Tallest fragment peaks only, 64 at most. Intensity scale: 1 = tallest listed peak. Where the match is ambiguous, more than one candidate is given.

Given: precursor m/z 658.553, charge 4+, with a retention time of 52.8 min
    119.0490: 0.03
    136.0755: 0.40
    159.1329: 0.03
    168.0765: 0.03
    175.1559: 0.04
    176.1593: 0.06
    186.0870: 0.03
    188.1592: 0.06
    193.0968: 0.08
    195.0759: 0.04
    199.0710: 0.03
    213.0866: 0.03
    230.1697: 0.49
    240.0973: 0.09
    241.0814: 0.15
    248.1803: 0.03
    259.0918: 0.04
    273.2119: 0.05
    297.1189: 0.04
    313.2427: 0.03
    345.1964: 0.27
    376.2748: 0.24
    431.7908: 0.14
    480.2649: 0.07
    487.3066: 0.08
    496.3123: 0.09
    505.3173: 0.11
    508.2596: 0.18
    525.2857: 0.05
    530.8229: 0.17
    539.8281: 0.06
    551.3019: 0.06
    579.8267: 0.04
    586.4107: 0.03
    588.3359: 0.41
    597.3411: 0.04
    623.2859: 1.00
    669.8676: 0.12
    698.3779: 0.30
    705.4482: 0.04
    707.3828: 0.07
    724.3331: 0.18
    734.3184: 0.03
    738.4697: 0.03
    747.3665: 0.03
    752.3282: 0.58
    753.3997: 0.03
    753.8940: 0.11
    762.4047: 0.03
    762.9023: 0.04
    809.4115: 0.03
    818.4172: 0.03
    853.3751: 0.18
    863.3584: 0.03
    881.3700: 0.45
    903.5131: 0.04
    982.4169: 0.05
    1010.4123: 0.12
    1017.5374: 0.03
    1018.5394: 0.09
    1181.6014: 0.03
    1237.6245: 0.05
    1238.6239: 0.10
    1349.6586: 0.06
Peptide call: [TMT6plex]-DYDEEEQGYDS[Phospho]EK[TMT6plex]EK[TMT6plex] - secure
Calculated mass: 2630.1881 Da
Bonds covered: 11 of 14
Source protein: Serine/arginine-rich splicing factor 11 (SRSF11, Q05519)
Position in protein: 424-438
Protein's organism: Homo sapiens
Neutral mass: 2630.183 Da
Labelled peaks: 623.2859 (b3), 752.3282 (b4), 230.1697 (cleaved tag), 881.3700 (b5), 588.3359 (y6-H3PO4++), 136.0755 (imm Y), 698.3779 (y8-H3PO4++), 345.1964 (b1), 376.2748 (y1), 724.3331 (a4), 508.2596 (b2), 853.3751 (a5), 530.8229 (y5-H3PO4++), 241.0814 (EE-H2O internal), 431.7908 (y3++), 1010.4123 (b6), 669.8676 (y7-H3PO4++), 505.3173 (y2), 496.3123 (y4++), 487.3066 (y2-H2O), 480.2649 (a2), 982.4169 (a6), 259.0918 (EE internal), 762.9023 (y9-H3PO4++ 13C), 747.3665 (y8++), 863.3584 (b5-H2O), 734.3184 (b4-H2O), 186.0870 (QG internal), 762.4047 (y9-H3PO4++)

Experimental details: The origin of the sample is Homo sapiens. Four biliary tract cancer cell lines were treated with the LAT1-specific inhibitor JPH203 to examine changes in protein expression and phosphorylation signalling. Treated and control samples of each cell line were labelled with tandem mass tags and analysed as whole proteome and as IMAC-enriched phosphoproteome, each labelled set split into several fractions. Recorded for this sample: strain: KKU-213; material: biliary tract cancer cells; extract: IMAC phosphopeptide enrichment. The protein sample was treated with trypsin for digestion. Acquisition was done on Q Exactive.